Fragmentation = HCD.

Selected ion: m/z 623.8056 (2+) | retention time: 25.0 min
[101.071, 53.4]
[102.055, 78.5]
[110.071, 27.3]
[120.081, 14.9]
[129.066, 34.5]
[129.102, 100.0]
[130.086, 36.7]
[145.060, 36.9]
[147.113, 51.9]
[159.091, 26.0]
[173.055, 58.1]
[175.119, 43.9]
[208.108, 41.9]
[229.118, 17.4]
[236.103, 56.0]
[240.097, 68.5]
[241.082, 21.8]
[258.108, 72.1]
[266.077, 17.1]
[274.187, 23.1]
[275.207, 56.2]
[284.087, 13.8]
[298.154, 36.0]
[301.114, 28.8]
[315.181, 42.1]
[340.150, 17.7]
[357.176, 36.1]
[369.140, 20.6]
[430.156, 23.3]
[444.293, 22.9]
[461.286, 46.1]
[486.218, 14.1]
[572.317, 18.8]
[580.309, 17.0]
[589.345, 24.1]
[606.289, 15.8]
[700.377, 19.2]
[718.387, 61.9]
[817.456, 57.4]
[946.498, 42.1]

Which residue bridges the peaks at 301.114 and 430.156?
For a gap of 129.042, the match is glutamate (E), with residue mass 129.043.

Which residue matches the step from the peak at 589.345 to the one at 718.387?
The spacing of 129.042 matches glutamate (E), whose residue mass is 129.043.

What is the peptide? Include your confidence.
(+43.01)-EQEVEQWKK
ID confidence: 99%

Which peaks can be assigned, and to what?
mz,ion
101.07,immonium Q
102.06,immonium E
129.10,y1-H2O
130.09,y1-NH3
145.06,a1
147.11,y1
159.09,immonium W
173.06,b1
229.12,internal EV
240.10,internal QE-H2O
258.11,internal QE
275.21,y2
284.09,b2-NH3
301.11,b2
315.18,internal WK
357.18,internal QEV
430.16,b3
461.29,y3
486.22,internal QEVE
572.32,y4-NH3
589.35,y4
700.38,y5-H2O
718.39,y5
817.46,y6
946.50,y7

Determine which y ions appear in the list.
y1, y2, y3, y4, y5, y6 and y7.

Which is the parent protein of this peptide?
Formin-like protein 1 (FMNL1, O95466), residues 1001 to 1009.

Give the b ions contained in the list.
b1, b2 and b3.

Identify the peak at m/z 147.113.
The m/z 147.113 peak is y1, meaning the last residue (K), charge 1+.